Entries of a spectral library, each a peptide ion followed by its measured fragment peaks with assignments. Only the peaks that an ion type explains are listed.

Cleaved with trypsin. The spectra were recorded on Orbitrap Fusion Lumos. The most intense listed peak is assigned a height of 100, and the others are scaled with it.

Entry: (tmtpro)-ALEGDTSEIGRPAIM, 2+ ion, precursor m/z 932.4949
376.25 53 b1
489.33 24 b2
618.38 39 b3
717.38 30 b11(2+)
757.43 32 y7
790.42 27 b5
891.46 24 b6
1074.56 100 y10
1107.55 25 b8
1246.61 47 y12
1488.73 46 y14
Est. probability: 99%

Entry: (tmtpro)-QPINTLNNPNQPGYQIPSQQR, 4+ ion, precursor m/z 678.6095
136.08 12 Y immonium
305.21 8 intact tag
308.16 12 y5(2+)
340.16 11 internal PNQ
433.27 78 b1
446.20 12 internal QPGY
518.27 9 y4
598.29 10 y5-17
615.32 100 y5
643.41 23 b3
728.40 17 y6
757.45 9 b4
856.47 10 y7
858.50 9 b5
1173.60 29 y10
1182.64 5 b8-17
1199.67 9 b8
Est. probability: 99%

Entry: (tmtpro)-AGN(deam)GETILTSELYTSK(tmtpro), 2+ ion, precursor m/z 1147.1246
376.25 21 b1
538.35 44 y2
548.30 100 b3
639.40 48 y3
802.46 36 y4
835.41 37 b6
915.55 30 y5
948.50 39 b7
1061.57 22 b8
1131.62 31 y7
1232.67 43 y8
1745.94 31 y13
Est. probability: 98%